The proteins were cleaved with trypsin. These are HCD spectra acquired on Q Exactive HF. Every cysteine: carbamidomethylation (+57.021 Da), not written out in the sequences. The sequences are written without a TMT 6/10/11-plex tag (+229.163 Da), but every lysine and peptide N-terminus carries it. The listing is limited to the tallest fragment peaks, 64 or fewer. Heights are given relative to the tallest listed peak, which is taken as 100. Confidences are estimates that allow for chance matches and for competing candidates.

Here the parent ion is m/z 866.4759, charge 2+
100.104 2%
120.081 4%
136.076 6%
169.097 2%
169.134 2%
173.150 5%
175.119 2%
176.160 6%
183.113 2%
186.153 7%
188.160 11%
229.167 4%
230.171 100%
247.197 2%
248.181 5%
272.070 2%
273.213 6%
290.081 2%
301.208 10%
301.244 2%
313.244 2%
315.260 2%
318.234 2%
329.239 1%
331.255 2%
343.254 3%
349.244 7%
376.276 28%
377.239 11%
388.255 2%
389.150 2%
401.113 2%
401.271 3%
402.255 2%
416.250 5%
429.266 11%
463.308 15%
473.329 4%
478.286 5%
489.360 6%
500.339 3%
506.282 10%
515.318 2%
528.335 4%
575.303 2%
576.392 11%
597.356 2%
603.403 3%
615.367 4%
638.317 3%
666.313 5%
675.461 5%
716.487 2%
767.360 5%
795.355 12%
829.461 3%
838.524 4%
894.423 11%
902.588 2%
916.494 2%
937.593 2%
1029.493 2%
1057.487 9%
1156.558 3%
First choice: FECEVYVLSK (very strong)
PTMs: only the fixed ones | Molecular formula: C74[13C]8H128N14[15N]2O22S | Intensity explained: 64% | Bond coverage: 9 of 9 | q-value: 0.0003 | Neutral mass: 1730.937 Da
Assignments: {"imm F": 120.08, "imm Y": 136.08, "intact tag": 230.17, "a1": 349.24, "y1": 376.28, "b1": 377.24, "internal-CEV": 389.15, "y2": 463.31, "a2": 478.29, "b2": 506.28, "y3": 576.39, "a3": 638.32, "b3": 666.31, "y4": 675.46, "a4": 767.36, "b4": 795.36, "y5": 838.52, "b5": 894.42, "y6": 937.59, "a6": 1029.49, "b6": 1057.49, "b7": 1156.56}